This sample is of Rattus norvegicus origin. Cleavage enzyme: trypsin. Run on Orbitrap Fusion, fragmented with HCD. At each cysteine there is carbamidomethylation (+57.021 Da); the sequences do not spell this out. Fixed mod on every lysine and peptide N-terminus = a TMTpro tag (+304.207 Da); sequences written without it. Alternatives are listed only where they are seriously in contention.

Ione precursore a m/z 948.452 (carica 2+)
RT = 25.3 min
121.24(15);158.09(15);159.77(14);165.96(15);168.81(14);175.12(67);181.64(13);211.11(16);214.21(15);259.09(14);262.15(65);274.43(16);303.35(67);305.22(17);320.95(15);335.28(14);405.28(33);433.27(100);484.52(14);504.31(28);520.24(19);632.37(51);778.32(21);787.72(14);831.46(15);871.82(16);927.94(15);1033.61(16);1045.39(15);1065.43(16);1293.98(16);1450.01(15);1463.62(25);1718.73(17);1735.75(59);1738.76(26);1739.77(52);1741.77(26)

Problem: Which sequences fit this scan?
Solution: QAQAQGTEEEEESR [99%]

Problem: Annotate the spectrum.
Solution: y1-NH3 (158.09), y1 (175.12), EE internal (259.09), y2 (262.15), cleaved tag (305.22), a1 (405.28), b1 (433.27), b2 (504.31), y4 (520.24), b3 (632.37), y6 (778.32), b5 (831.46), y9 (1065.43), y13 (1463.62)

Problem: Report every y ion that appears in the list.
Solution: y1, y2, y4, y6, y9 and y13.

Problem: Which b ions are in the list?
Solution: b1, b2, b3 and b5.